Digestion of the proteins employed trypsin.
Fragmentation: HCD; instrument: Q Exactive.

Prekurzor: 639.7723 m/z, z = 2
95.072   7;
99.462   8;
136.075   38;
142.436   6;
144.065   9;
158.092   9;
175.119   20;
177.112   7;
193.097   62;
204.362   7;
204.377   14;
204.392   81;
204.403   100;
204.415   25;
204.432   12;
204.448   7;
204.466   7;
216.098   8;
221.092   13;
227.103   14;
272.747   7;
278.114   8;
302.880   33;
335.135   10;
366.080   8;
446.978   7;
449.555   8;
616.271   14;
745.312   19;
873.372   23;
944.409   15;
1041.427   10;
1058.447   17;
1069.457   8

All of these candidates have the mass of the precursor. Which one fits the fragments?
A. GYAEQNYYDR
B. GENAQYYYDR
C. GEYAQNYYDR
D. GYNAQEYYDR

Answer: D
The matched b and y ions number 4 for A, 2 for B, 2 for C and 8 for D.

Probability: 99%
Marked peaks: 136.075 is imm Y | 158.092 is y1-NH3+ | 175.119 is y1+ | 193.097 is a2+ | 221.092 is b2+ | 335.135 is b3+ | 616.271 is y4+ | 745.312 is y5+ | 873.372 is y6+ | 944.409 is y7+ | 1041.427 is y8-NH3+ | 1058.447 is y8+